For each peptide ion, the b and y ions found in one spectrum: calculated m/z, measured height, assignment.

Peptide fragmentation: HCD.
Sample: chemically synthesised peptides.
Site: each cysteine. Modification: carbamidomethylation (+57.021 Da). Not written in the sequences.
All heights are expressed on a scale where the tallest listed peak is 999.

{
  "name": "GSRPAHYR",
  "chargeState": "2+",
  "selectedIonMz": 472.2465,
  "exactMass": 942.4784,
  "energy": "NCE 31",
  "peaks": [[145.061, 41, "b2"], [175.119, 492, "y1"], [301.162, 333, "b3"], [303.659, 130, "b6(2+)"], [322.169, 186, "y5(2+)"], [338.182, 146, "y2"], [385.191, 32, "b7(2+)"], [475.241, 79, "y3"], [546.278, 80, "y4"], [606.311, 285, "b6"], [643.331, 999, "y5"], [769.374, 150, "b7"]]
}

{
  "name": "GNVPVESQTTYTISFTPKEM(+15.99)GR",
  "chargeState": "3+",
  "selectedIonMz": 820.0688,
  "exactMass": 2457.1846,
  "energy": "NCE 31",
  "peaks": [[136.074, 110, "imm Y"], [172.072, 999, "b2"], [175.119, 130, "y1"], [271.140, 181, "b3"], [534.761, 65, "y9(2+)"], [596.304, 97, "b6"], [723.358, 125, "y12(2+)"], [733.366, 374, "y6"], [773.882, 141, "y13(2+)"], [811.394, 284, "b8"], [824.406, 189, "y14(2+)"], [834.414, 142, "y7"], [888.435, 205, "y15(2+)"], [931.951, 406, "y16(2+)"], [981.482, 155, "y8"], [996.473, 472, "y17(2+)"], [1046.007, 208, "y18(2+)"], [1068.514, 360, "y9"], [1094.533, 659, "y19(2+)"], [1181.598, 162, "y10"], [1282.646, 154, "y11"]]
}

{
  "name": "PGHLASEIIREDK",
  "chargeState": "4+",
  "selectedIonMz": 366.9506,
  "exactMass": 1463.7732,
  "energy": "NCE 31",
  "peaks": [[146.574, 48, "b3(2+)"], [147.113, 183, "y1"], [203.116, 85, "b4(2+)"], [238.634, 68, "b5(2+)"], [262.140, 146, "y2"], [282.150, 36, "b6(2+)"], [292.140, 999, "b3"], [330.687, 40, "y5(2+)"], [346.672, 46, "b7(2+)"], [387.229, 176, "y6(2+)"], [391.182, 13, "y3"], [405.224, 256, "b4"], [440.230, 8, "b12(3+)"], [451.751, 76, "y7(2+)"], [456.581, 17, "y12(3+)"], [476.262, 54, "b5"], [495.267, 286, "y8(2+)"], [530.785, 129, "y9(2+)"], [547.283, 159, "y4"], [563.294, 36, "b6"], [587.327, 41, "y10(2+)"], [660.367, 370, "y5"], [692.336, 80, "b7"], [773.452, 295, "y6"], [902.494, 79, "y7"], [989.526, 64, "y8"]]
}

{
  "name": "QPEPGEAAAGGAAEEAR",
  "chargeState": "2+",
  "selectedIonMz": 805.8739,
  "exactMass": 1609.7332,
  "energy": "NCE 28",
  "peaks": [[175.119, 67, "y1"], [226.119, 115, "b2"], [246.156, 191, "y2"], [355.161, 584, "b3"], [375.199, 100, "y3"], [452.214, 11, "b4"], [504.241, 67, "y4"], [509.235, 8, "b5"], [575.278, 114, "y5"], [628.797, 999, "y14(2+)"], [638.278, 12, "b6"], [646.315, 67, "y6"], [693.318, 80, "y15(2+)"], [703.337, 159, "y7"], [709.315, 12, "b7"], [741.845, 75, "y16(2+)"], [760.358, 670, "y8"], [780.352, 11, "b8"], [831.396, 668, "y9"], [851.389, 7, "b9"], [902.433, 688, "y10"], [973.470, 725, "y11"], [1102.512, 96, "y12"], [1159.534, 83, "y13"], [1256.587, 424, "y14"], [1385.629, 95, "y15"]]
}